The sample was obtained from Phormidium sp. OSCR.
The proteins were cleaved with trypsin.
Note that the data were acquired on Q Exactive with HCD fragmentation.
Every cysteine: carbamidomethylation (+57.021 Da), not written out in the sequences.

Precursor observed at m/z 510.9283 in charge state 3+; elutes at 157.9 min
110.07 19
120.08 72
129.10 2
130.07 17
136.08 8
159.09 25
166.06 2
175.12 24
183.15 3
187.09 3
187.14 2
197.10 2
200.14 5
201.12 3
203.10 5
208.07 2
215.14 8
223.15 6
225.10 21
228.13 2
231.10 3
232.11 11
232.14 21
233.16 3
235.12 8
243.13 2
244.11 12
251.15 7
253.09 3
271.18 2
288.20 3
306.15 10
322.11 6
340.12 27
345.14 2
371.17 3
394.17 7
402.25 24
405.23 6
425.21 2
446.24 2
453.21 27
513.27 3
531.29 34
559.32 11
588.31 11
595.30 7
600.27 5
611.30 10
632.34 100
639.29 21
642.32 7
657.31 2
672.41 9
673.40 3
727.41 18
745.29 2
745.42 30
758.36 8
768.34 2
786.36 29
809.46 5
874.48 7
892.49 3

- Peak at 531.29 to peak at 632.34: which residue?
  The step is 101.05; threonine (T) has residue mass 101.05 and matches it.

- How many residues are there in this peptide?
  The peptide has 12 residues.

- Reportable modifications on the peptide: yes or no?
  The answer is no.

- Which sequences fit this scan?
  SHDLWFLTENIR (prob. 99%)

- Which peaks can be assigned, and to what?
  632.34 = y5+, 120.08 = immonium F, 531.29 = y4+, 745.42 = y6+, 786.36 = b6+, 453.21 = b4+, 340.12 = b3+, 159.09 = immonium W, 402.25 = y3+, 175.12 = y1+, 225.10 = b2+, 639.29 = b5+, 110.07 = immonium H, 727.41 = y6-H2O+, 611.30 = a5+, 758.36 = a6+, 215.14 = int. LT, 874.48 = y7-H2O+, 322.11 = b3-H2O+, 203.10 = int. TE-CO, 200.14 = int. NI-CO, 892.49 = y7+, 288.20 = y2+, 231.10 = int. TE, 253.09 = int. HD, 513.27 = y4-H2O+, 271.18 = y2-NH3+, 345.14 = int. TEN, 197.10 = a2+, 768.34 = b6-H2O+, 187.14 = int. LT-CO, 228.13 = int. NI

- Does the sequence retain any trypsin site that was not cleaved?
  The peptide contains none.